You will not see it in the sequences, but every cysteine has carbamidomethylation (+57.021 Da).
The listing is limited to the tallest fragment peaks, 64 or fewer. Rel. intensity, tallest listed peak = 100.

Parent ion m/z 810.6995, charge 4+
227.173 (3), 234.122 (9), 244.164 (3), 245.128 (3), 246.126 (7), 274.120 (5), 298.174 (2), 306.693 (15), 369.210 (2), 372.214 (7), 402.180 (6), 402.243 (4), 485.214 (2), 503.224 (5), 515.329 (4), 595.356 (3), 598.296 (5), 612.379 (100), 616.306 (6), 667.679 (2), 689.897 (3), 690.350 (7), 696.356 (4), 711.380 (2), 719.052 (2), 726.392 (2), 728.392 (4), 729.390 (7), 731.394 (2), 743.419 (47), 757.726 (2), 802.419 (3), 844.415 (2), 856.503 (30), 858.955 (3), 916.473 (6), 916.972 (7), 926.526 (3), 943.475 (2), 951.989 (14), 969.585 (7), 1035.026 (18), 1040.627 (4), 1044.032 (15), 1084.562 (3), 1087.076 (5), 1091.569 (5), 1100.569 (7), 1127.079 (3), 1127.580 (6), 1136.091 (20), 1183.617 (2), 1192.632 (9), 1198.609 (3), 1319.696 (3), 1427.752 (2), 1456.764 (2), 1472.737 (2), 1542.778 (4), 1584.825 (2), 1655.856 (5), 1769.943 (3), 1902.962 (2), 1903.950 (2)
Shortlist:
1. CLQTLLDTKFVHFIDAPSLALIMPIVQR - very high
Formula: C149H243N37O39S2
Precursor error: +2.4 ppm
Intensity explained: 87%
Bond coverage: 20 of 27
Protein match: Stalled ribosome sensor GCN1 (GCN1, Q92616)
Species: Homo sapiens
Observed mass: 3238.769 Da
Peak assignments:
227.173 3 internal LL
234.122 9 n/a
244.164 3 n/a
245.128 3 internal IM
246.126 7 a(2)
274.120 5 b(2)
298.174 2 internal PSL
306.693 15 y(5)++
369.210 2 internal APSL
372.214 7 y(6)++
402.180 6 b(3)
402.243 4 y(3)
485.214 2 b(4)-H2O
503.224 5 b(4)
515.329 4 y(4)
595.356 3 y(5)-NH3
598.296 5 b(5)-H2O
612.379 100 y(5)
616.306 6 b(5)
667.679 2 n/a
689.897 3 n/a
690.350 7 n/a
696.356 4 b(18)+++
711.380 2 b(6)-H2O
719.052 2 n/a
726.392 2 y(6)-NH3
728.392 4 n/a
729.390 7 b(6)
731.394 2 n/a
743.419 47 y(6)
757.726 2 b(20)+++
802.419 3 b(13)++
844.415 2 b(7)
856.503 30 y(7)
858.955 3 b(14)++
916.473 6 b(15)++
916.972 7 b(15)++ iso1
926.526 3 n/a
943.475 2 b(16)-NH3++
951.989 14 b(16)++
969.585 7 y(8)
1035.026 18 b(18)-H2O++
1040.627 4 y(9)
1044.032 15 b(18)++
1084.562 3 n/a
1087.076 5 n/a
1091.569 5 b(19)-H2O++
1100.569 7 b(19)++
1127.079 3 b(20)-H2O++
1127.580 6 b(20)-NH3++
1136.091 20 b(20)++
1183.617 2 b(21)-H2O++
1192.632 9 b(21)++
1198.609 3 n/a
1319.696 3 b(11)
1427.752 2 n/a
1456.764 2 b(12)
1472.737 2 n/a
1542.778 4 n/a
1584.825 2 n/a
1655.856 5 n/a
1769.943 3 n/a
1902.962 2 b(16)
1903.950 2 b(16) iso1

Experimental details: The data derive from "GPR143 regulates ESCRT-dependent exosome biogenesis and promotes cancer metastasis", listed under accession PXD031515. The sample analysed here came from Homo sapiens. Instrument | Q Exactive.